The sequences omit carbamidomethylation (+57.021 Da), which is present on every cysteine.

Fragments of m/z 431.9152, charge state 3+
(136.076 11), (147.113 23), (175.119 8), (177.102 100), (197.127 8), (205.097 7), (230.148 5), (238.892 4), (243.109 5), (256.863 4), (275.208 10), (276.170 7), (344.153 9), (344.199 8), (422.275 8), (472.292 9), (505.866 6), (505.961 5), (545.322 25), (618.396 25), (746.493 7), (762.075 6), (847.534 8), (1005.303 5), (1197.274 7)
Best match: GFGGQTKPVFKK - secure, 99%
Mods: none | Monoisotopic mass: 1292.7241 Da | Precursor mass error: -0.3 ppm | Intensity explained: 80% | Bond coverage: 7 of 11 | Measured neutral mass: 1292.724 Da
Identified fragments: y1 (147.113), y2 (275.208), y3 (422.275), y5 (618.396), y6 (746.493), y7 (847.534), y10^2 (545.322), b2 (205.097), a2 (177.102), internal-PV (197.127), internal-TK (230.148), internal-GGQ (243.109), internal-FK (276.170), internal-PVF (344.199), internal-KPVF (472.292)

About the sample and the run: The study asks how the CCCH zinc finger protein MD3 controls male gametocyte development in Plasmodium falciparum. Proximity labelling (BioID) of MD3 in gametocytes, followed by mass spectrometry of the biotinylated proteins, was used to map its interaction network. Sample conditions: organism: Plasmodium falciparum. Digest: trypsin. The spectra were recorded with HCD fragmentation.